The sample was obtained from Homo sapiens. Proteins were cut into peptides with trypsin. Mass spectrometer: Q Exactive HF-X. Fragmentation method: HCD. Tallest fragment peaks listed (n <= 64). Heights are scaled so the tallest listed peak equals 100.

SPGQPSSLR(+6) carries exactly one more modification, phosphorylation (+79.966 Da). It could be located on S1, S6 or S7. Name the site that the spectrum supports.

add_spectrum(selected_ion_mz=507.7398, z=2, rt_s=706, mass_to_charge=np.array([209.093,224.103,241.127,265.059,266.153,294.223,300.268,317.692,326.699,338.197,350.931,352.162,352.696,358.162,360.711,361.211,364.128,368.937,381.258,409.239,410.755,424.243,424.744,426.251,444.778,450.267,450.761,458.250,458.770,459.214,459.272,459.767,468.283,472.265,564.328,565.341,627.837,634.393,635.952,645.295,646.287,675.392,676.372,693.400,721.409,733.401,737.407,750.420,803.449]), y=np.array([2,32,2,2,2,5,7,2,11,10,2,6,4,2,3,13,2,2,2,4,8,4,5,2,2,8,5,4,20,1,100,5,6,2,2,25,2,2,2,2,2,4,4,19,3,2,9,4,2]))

The site turns out to be S1: S(ph)PGQPSSLR(+6). The ion evidence from y4+ at 468.283, y5+ at 565.341 and y6+ at 693.400 matches a modified S1 and not a modification on S6. Judged by y4+ at 468.283, y5+ at 565.341 and y6+ at 693.400, the fit is to S1 and not to S7.

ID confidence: near certain
Peak identities: 224.103 b3-H3PO4+, 565.341 y5+, 693.400 y6+, 338.197 y6-H2O++, 352.162 b4-H3PO4+, 468.283 y4+, 294.223 y2+, 750.420 y7+, 676.372 y6-NH3+, 675.392 y6-H2O+, 424.243 y8++, 381.258 y3+, 265.059 b2+, 733.401 y7-NH3+